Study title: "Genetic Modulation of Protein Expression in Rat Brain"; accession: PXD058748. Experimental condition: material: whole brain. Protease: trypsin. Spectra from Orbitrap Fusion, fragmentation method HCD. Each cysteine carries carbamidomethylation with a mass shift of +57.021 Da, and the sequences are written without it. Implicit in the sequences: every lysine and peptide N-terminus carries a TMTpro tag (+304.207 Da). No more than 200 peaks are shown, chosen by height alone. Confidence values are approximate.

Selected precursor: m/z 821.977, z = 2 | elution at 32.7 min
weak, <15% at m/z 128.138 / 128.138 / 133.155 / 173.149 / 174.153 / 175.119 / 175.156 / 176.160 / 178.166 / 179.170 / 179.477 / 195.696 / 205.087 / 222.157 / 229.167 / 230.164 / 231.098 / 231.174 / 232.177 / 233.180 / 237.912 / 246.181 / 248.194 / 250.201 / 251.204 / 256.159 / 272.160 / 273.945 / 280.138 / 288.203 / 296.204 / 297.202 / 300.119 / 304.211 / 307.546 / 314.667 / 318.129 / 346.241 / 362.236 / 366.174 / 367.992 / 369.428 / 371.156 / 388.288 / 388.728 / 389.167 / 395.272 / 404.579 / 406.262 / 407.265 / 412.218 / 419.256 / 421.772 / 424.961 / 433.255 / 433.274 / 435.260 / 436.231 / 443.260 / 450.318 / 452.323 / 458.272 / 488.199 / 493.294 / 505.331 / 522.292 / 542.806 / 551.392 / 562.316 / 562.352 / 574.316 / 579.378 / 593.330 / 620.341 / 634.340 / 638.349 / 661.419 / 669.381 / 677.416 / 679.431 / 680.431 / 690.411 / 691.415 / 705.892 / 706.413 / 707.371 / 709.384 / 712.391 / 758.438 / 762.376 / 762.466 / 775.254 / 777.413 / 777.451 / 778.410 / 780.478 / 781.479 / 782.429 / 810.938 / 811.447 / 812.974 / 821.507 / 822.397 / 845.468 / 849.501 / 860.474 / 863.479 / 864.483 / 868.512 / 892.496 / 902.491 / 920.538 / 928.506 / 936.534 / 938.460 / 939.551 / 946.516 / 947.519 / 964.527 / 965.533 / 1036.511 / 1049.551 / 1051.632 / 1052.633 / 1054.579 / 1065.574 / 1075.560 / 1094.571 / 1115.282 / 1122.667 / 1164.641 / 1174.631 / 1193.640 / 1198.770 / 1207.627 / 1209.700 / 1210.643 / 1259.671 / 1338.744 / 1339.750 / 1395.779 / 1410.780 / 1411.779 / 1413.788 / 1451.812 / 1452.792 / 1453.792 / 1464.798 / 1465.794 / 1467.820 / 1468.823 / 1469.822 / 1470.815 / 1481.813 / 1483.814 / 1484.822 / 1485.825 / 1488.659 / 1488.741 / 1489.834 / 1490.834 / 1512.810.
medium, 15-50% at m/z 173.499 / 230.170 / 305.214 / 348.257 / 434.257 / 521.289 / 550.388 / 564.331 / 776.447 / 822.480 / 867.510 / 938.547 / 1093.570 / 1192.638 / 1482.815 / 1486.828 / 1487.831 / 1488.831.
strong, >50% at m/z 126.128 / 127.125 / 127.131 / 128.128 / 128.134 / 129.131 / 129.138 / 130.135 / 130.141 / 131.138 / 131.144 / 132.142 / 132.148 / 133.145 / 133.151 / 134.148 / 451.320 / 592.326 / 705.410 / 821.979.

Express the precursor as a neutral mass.
Using (m/z − 1.00728) × 2, the mass is 1641.939 Da.

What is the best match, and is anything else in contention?
- ESAIASTEVK: very high

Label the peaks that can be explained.
126.128 = reporter ion | 127.125 = reporter ion | 127.131 = reporter ion | 128.128 = reporter ion | 128.134 = reporter ion | 128.138 = reporter ion | 128.138 = reporter ion | 129.131 = reporter ion | 129.138 = reporter ion | 130.135 = reporter ion | 130.141 = reporter ion | 131.138 = reporter ion | 131.144 = reporter ion | 132.142 = reporter ion | 132.148 = reporter ion | 133.145 = reporter ion | 133.151 = reporter ion | 133.155 = reporter ion | 134.148 = reporter ion | 231.098 = int. TE | 272.160 = int. SAI | 300.119 = int. STE-H2O | 305.214 = cleaved tag | 318.129 = int. STE | 389.167 = int. ASTE | 406.262 = a1 | 407.265 = a1 M+1 | 434.257 = b1 | 435.260 = b1 M+1 | 451.320 = y1 | 452.323 = y1 M+1 | 493.294 = a2 | 521.289 = b2 | 522.292 = b2 M+1 | 550.388 = y2 | 551.392 = y2 M+1 | 564.331 = a3 | 574.316 = b3-H2O | 592.326 = b3 | 593.330 = b3 M+1 | 661.419 = y3-H2O | 677.416 = a4 | 679.431 = y3 | 680.431 = y3 M+1 | 705.410 = b4 | 706.413 = b4 M+1 | 758.438 = b5-H2O | 762.466 = y4-H2O | 776.447 = b5 | 777.451 = b5 M+1 | 780.478 = y4 | 781.479 = y4 M+1 | 812.974 = p-H2O++ | 821.979 = p++ | 822.480 = p++ M+1 | 845.468 = b6-H2O | 849.501 = y5-H2O | 863.479 = b6 | 864.483 = b6 M+1 | 867.510 = y5 | 868.512 = y5 M+1 | 920.538 = y6-H2O | 936.534 = a7 | 938.547 = y6 | 939.551 = y6 M+1 | 946.516 = b7-H2O | 947.519 = b7-H2O M+1 | 964.527 = b7 | 965.533 = b7 M+1 | 1051.632 = y7 | 1052.633 = y7 M+1 | 1065.574 = a8 | 1075.560 = b8-H2O | 1093.570 = b8 | 1094.571 = b8 M+1 | 1122.667 = y8 | 1164.641 = a9 | 1174.631 = b9-H2O | 1192.638 = b9 | 1193.640 = b9 M+1 | 1209.700 = y9

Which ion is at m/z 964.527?
Assignment for m/z 964.527: b7, i.e. the first 7 residues (ESAIAST), charge 1+.

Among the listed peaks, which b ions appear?
b1, b2, b3, b4, b5, b6, b7, b8 and b9.

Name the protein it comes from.
Histone deacetylase (Hdac5, A0A8I6G4R8), residues 167 to 176.